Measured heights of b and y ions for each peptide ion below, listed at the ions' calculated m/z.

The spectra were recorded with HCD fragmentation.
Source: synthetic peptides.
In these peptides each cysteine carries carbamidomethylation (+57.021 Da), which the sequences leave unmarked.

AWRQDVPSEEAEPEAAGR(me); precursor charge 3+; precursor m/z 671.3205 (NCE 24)
246.16	30	y2
307.67	440	y6^2
317.19	30	y3
372.19	20	y7^2
388.23	40	y4
427.22	30	b7^2
517.27	40	y5
535.26	50	b9^2
599.78	240	b10^2
614.33	999	y6
628.79	210	y12^2
635.30	280	b11^2
657.31	70	b5
699.82	210	b12^2
743.37	180	y7
756.38	480	b6
814.41	120	y8
940.46	30	b8
943.45	50	y9
1069.51	60	b9
1072.49	10	y10
1159.52	20	y11
1198.55	50	b10
1256.58	10	y12
1269.59	50	b11
1398.63	120	b12

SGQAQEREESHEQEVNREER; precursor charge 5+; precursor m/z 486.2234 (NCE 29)
145.06	490	b2
175.12	80	y1
273.12	90	b3
304.16	180	y2
344.16	20	b4
352.18	30	y5^2
401.71	150	y6^2
442.54	200	y10^3
466.23	130	y7^2
471.56	450	y11^3
514.57	60	y12^3
530.26	390	y8^2
594.78	659	y9^2
609.62	70	y14^3
652.63	180	y15^3
663.31	180	y10^2
695.32	330	y16^3
706.83	70	y11^2
719.00	999	y17^3
835.87	20	y13^2

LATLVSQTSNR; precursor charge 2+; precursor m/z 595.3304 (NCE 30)
185.13	180	b2
286.18	280	b3
376.19	60	y3
399.26	80	b4
477.24	140	y4
498.33	40	b5
503.27	30	y9^2
605.30	160	y5
692.33	999	y6
791.40	769	y7
904.48	260	y8
1005.53	270	y9
1076.57	80	y10

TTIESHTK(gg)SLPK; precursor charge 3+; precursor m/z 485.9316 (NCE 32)
147.11	130	y1
203.10	400	b2
244.17	999	y2
357.25	70	y3
394.24	20	y6^2
444.28	100	y4
462.77	270	y7^2
506.28	539	y8^2
550.27	30	b9^2
570.80	629	y9^2
627.35	969	y10^2
677.87	290	y11^2
686.42	120	y5
787.47	280	y6
924.53	80	y7
1011.56	200	y8
1140.60	70	y9

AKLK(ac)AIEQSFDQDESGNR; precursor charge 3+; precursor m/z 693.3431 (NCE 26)
175.12	60	y1
200.14	100	b2
346.18	180	y3
398.75	70	b7^2
403.18	40	y7^2
433.22	350	y4
460.69	120	y8^2
462.78	40	b8^2
483.33	210	b4
506.30	190	b9^2
534.22	120	y9^2
554.37	240	b5
562.26	340	y5
637.34	160	b11^2
641.77	120	y11^2
667.45	559	b6
677.28	709	y6
758.89	40	b13^2
796.49	360	b7
805.34	480	y7
920.37	999	y8
924.55	240	b8
1011.58	300	b9
1067.44	300	y9
1154.47	280	y10
1158.65	50	b10
1273.68	40	b11